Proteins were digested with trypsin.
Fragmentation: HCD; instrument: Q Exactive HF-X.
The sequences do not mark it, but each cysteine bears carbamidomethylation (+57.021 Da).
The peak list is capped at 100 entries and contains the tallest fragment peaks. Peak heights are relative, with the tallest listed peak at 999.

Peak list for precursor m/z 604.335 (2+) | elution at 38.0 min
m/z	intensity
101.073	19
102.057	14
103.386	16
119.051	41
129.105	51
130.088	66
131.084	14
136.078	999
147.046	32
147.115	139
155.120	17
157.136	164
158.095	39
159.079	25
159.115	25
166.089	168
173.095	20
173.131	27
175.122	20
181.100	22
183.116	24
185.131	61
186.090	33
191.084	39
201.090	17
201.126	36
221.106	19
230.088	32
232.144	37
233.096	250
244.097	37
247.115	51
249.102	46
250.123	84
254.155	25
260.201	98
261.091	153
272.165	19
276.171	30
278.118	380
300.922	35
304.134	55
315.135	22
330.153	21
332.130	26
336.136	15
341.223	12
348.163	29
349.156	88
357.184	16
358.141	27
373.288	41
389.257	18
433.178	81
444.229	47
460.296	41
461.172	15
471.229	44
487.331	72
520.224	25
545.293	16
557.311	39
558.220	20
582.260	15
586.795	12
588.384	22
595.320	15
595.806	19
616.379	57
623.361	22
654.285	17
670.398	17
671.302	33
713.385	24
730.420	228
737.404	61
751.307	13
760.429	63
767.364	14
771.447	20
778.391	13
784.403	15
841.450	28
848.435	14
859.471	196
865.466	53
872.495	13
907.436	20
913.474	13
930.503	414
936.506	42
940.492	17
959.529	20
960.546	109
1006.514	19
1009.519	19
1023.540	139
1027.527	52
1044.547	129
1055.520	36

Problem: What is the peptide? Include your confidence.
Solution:
  AISAQNYAITR | 99%

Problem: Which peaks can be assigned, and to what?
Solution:
y1 175.122
y2 276.171
y3 389.257
y4 460.296
y5 623.361
y6 737.404
y7 865.466
y8 936.506
y9 1023.540
b2 185.131
b3 272.165
y1-NH3 158.095
y7-NH3 848.435
y9-NH3 1006.514
b3-H2O 254.155
a2 157.136
int NYA 349.156
imm(Q) 101.073
imm(Y) 136.078
Another precursor seems to contribute: VM(ox)TVGDTQLVK, 2+, precursor 603.83. Ions: y1 147.115, b2 247.115, b3 348.163, y4 487.331, y5 588.384, y7 760.429, y9 960.546